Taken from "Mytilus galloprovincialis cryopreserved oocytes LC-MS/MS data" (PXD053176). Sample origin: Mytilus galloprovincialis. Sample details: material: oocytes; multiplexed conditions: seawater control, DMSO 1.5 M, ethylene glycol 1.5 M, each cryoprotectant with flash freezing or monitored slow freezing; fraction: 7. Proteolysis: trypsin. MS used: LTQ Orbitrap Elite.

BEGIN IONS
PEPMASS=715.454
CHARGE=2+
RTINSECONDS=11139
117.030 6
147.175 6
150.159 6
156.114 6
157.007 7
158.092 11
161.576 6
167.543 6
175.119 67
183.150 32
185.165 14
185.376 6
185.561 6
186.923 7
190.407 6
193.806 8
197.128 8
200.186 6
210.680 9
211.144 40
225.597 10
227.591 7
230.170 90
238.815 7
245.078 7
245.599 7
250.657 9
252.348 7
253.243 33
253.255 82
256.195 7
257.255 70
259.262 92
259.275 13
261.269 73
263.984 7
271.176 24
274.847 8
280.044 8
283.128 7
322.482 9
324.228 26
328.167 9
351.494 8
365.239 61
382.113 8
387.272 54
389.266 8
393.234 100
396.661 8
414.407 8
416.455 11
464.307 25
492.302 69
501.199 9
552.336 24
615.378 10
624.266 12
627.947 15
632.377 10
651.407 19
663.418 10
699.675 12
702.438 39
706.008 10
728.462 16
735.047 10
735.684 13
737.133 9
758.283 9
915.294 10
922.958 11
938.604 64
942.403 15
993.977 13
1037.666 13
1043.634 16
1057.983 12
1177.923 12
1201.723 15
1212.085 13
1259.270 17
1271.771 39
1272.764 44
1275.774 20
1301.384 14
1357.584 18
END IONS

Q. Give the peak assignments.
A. y1 175.119, y3 387.272, y5 615.378, y6 728.462, y8 938.604, y9 1037.666, b1 393.234, b2 492.302, b4 702.438, b7 1043.634, y1-NH3 158.092, y2-NH3 271.176, a1 365.239, a2 464.307, internal PIL 324.228, internal PILLD 552.336, internal PILLDV 651.407, whole tag 230.170

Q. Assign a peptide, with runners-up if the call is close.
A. [TMT6plex]-YVPILLDVLR
How sure: almost certain

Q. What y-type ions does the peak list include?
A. y1, y3, y5, y6, y8 and y9.

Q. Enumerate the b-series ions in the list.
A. b1, b2, b4 and b7.

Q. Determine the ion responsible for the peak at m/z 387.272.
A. The identity of the m/z 387.272 peak is y3: the last 3 residues (VLR), charge 1+.

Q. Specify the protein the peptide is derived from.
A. Dynein heavy chain, axonemal (MGAL_10B018576, A0A8B6FGA8), residues 2262 to 2271.